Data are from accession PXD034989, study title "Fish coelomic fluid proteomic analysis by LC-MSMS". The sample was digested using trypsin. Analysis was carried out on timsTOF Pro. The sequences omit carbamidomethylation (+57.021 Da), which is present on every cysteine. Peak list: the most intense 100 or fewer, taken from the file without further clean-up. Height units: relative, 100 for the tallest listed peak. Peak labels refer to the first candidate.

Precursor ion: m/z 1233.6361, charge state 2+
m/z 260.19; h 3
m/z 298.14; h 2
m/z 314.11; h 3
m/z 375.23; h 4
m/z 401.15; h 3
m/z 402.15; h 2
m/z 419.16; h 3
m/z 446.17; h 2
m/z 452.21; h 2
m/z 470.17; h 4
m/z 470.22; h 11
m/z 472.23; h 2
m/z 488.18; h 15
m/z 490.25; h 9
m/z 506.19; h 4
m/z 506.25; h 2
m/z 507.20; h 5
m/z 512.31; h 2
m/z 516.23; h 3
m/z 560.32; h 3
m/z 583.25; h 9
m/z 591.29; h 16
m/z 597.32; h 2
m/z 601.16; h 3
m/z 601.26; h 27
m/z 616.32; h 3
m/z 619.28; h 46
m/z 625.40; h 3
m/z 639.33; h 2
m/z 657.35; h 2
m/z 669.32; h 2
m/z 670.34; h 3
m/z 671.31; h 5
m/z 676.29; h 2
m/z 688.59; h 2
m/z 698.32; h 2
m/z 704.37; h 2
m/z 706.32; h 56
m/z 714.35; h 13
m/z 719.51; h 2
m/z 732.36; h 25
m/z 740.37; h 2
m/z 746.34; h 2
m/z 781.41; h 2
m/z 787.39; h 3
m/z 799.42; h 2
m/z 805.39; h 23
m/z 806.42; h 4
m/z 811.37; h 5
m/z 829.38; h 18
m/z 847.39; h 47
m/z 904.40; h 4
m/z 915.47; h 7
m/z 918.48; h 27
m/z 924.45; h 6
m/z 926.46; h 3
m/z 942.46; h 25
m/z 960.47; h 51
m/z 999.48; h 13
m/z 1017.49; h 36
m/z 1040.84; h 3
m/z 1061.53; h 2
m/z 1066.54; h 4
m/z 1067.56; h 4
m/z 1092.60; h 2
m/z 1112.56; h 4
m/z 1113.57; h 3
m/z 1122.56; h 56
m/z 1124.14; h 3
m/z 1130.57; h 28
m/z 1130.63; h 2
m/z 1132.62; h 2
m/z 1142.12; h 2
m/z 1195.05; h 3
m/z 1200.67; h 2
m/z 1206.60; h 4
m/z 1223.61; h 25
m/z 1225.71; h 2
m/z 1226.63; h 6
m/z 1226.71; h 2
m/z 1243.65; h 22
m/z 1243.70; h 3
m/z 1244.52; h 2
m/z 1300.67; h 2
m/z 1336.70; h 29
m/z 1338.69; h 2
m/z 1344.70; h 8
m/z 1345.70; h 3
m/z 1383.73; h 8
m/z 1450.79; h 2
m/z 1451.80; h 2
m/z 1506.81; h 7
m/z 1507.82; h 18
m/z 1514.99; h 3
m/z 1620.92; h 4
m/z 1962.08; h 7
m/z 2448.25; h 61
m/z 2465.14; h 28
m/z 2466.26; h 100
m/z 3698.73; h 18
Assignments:
260.19  y(2)
375.23  y(3)
490.25  y(4)
591.29  y(5)
706.32  y(6)
805.39  y(7)
918.48  y(8)
1122.56  y(10)
1223.61  y(11)
1336.70  y(12)
1506.81  y(14)
419.16  b(4)
506.19  b(5)
619.28  b(6)
732.36  b(7)
847.39  b(8)
960.47  b(9)
1017.49  b(10)
1130.57  b(11)
1243.65  b(12)
1344.70  b(13)
787.39  y(7)-H2O
1206.60  y(11)-NH3
401.15  b(4)-H2O
488.18  b(5)-H2O
601.26  b(6)-H2O
714.35  b(7)-H2O
829.38  b(8)-H2O
942.46  b(9)-H2O
999.48  b(10)-H2O
1112.56  b(11)-H2O
1383.73  b(14)-H2O
704.37  a(7)
2466.26  parent
1113.57  b(11)-H2O M+1
1345.70  b(13) M+1
Top candidate: DATMSILDIGLLTGFIVDTDDLK
Match confidence: 99%
Modified residues: none; Elemental formula: C109H180N24O38S; Monoisotopic mass: 2465.2611 Da; Precursor mass error: -1.4 ppm; Share of listed intensity explained: 71%; Bonds covered: 17 of 22; Residues the ladder does not order: D1-M4, G14-F15, L22-K23